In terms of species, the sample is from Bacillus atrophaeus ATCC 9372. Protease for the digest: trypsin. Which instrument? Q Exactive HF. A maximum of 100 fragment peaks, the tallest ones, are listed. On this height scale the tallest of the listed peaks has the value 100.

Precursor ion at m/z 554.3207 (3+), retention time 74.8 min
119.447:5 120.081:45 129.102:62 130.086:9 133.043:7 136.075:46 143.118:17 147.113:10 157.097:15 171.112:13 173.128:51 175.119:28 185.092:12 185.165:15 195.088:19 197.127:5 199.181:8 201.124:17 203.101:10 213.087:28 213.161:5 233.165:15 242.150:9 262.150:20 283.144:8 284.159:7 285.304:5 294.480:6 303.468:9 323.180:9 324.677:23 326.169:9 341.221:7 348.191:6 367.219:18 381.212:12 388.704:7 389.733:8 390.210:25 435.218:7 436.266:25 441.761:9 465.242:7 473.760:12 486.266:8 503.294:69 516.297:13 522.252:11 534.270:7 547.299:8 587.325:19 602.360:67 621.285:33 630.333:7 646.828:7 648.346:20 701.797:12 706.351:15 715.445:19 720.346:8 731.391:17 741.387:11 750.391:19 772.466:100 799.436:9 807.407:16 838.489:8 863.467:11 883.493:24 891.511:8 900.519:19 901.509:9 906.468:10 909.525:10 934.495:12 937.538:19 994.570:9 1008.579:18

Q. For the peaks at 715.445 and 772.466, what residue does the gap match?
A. That is a gap of 57.021, so it matches glycine (G) (residue mass 57.021).

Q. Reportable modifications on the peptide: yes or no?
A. Modifications to report: none.

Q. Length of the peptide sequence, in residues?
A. 15 residues.

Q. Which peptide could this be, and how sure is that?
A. {"GHKIPDIQGLVLQSR": "high"}

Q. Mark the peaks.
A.
mz,ion
175.119,y1
262.150,y2
390.210,y3
503.294,y4
602.360,y5
715.445,y6
772.466,y7
900.519,y8
195.088,b2
323.180,b3
436.266,b4
648.346,b6
324.677,b6²⁺
381.212,b7²⁺
473.760,b9²⁺
486.266,y4-NH3
883.493,y8-NH3
441.761,y8-H2O²⁺
516.297,b5-NH3
630.333,b6-H2O
465.242,b9-NH3²⁺
326.169,internal IPD

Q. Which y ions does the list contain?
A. y1, y2, y3, y4, y5, y6, y7 and y8.

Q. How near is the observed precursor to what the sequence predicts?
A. m/z (calc) = 554.3213; error = -1.1 ppm.